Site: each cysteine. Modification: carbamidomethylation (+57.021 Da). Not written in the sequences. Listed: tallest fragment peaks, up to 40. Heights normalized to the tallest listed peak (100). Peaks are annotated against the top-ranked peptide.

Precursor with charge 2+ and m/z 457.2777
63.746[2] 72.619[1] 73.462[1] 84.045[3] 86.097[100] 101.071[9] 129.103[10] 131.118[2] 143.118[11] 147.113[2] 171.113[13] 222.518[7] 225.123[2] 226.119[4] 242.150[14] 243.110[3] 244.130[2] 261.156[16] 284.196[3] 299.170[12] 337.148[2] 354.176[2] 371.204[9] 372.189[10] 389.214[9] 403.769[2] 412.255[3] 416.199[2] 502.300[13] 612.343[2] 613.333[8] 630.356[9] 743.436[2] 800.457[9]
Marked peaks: y1 = 147.11, y2 = 261.16, y3 = 389.21, y4 = 502.30, y5 = 630.36, y6 = 743.44, y7 = 800.46, b2 = 171.11, b3 = 284.20, b4 = 412.26, y1-H2O = 129.10, y2-NH3 = 244.13, y3-H2O = 371.20, y3-NH3 = 372.19, y5-NH3 = 613.33, a2 = 143.12, int LQ = 242.15, int QN = 243.11, int GLQ = 299.17, immonium Q-NH3 = 84.05, immonium L/I = 86.10, immonium Q = 101.07
Match: LGLQIQNK (high)
PTMs: none
Molecular formula: C40H72N12O12
Calculated monoisotopic mass: 912.5393 Da
Matched intensity: 90%
Cleavages seen: 7 of 7
Organism: Sordaria macrospora
Measured neutral mass: 912.541 Da

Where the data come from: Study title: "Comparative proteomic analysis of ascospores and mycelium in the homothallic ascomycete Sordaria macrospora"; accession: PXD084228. The material is from Sordaria macrospora. Mycelium (liquid SWG, 4 days) or ascospores (solid SWG, 9-12 days) ground in liquid nitrogen, lysed; 12% SDS-PAGE lanes cut into 6 slices, in-gel digestion, C18 STAGE tips; nanoLC C18 on Q Exactive HF, data-dependent top-10 HCD. The sample: genotype: wild type; medium: SWG medium. Proteolytic enzyme: trypsin. For these measurements the instrument was Q Exactive HF and fragmentation was done by HCD.